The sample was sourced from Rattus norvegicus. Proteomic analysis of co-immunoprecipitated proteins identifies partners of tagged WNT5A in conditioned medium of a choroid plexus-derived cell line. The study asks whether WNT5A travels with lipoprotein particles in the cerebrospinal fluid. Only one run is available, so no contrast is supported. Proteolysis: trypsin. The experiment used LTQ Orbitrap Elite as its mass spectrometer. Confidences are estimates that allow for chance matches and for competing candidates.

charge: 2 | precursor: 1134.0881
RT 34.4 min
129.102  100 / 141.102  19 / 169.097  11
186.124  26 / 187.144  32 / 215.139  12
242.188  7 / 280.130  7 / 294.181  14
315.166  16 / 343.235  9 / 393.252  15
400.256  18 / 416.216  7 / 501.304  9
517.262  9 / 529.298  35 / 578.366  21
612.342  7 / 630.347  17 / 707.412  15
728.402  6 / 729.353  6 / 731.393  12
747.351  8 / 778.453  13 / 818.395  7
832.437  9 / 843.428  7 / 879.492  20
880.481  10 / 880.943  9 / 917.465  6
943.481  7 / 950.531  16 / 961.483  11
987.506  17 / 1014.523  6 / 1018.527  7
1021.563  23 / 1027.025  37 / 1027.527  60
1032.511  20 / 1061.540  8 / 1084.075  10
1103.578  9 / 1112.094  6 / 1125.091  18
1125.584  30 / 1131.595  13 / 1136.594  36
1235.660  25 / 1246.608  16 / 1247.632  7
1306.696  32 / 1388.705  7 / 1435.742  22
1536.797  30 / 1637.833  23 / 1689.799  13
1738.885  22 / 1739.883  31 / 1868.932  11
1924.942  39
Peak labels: 294.18 is y2 +FK; 393.25 is y3 +V; 578.37 is y4 +K[+57.0215]; 707.41 is y5 +E; 778.45 is y6 +A; 879.49 is y7 +T; 950.53 is y8 +A; 1021.56 is y9 +A; 1136.59 is y10 +D; 1235.66 is y11 +V; 1306.70 is y12 +A; 1435.74 is y13 +E; 1536.80 is y14 +T; 1637.83 is y15 +T; 1738.89 is y16 +T; 1924.94 is y18 +GE; 1027.03 is y19++ +K; 215.14 is b2 +TL; 343.24 is b3 +K; 400.26 is b4 +G; 529.30 is b5 +E; 630.35 is b6 +T; 731.39 is b7 +T; 832.44 is b8 +T; 961.48 is b9 +E; 1032.51 is b10 +A; 1131.60 is b11 +V; 1246.61 is b12 +D; 1388.71 is b14 +AA; 1689.80 is b17 +TAE; 987.51 is b19++ +K[+57.0215]V; 129.10 is y1-H2O; 1018.53 is y19-NH3++; 612.34 is b6-H2O; 943.48 is b9-H2O; 1014.52 is b10-H2O; 187.14 is a2; 501.30 is a5; 1125.09 is prec-H2O++; 1125.58 is prec-NH3++; 186.12 is internal KG; 242.19 is internal LK; 315.17 is internal EK[+57.0215]; 416.22 is internal KGET; 1027.53 is y19++ isotope; 1739.88 is y16 isotope
Peptide: TLKGETTTEAVDAATAEK[+57.0215]VFK - 0.90
Backbone bonds with an ion: 18 of 20
Taxon: Streptococcus sp.
Order not shown by the fragments: T1-L2, F20-K21